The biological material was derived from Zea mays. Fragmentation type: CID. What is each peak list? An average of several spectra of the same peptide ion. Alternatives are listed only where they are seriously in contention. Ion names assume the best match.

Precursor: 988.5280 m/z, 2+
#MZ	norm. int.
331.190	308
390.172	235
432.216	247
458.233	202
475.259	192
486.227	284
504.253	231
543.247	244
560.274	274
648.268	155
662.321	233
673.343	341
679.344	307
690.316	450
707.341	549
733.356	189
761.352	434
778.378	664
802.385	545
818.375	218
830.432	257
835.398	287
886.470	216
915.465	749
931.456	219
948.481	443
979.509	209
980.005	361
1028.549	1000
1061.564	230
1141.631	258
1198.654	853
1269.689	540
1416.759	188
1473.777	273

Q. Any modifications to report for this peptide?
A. Nope.

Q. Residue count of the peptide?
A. Length: 19 residues.

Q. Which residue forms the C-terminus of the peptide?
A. It is lysine (K).

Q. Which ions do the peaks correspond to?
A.
- 331.19: y3 +SPK
- 673.34: y6 +DQV
- 802.39: y7 +E
- 915.47: y8 +L
- 1028.55: y9 +I
- 1141.63: y10 +I
- 1198.65: y11 +G
- 1269.69: y12 +A
- 1416.76: y13 +F
- 1473.78: y14 +G
- 886.47: y17^2 +INA
- 432.22: b4
- 560.27: b6 +AG
- 707.34: b7 +F
- 778.38: b8 +A
- 835.40: b9 +G
- 948.48: b10 +I
- 1061.56: b11 +I
- 486.23: b5-NH3
- 543.25: b6-NH3
- 690.32: b7-NH3
- 761.35: b8-NH3
- 818.38: b9-NH3
- 931.46: b10-NH3
- 679.34: a7
- 979.51: p-H2O^2
- 980.01: p-NH3^2
- 390.17: int. NAGF

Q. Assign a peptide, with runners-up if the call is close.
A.
1) GFINAGFAGIILEDQVSPK (99%)

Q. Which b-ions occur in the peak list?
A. b4, b6, b7, b8, b9, b10 and b11.

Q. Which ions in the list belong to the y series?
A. y3, y6, y7, y8, y9, y10, y11, y12, y13, y14 and y17.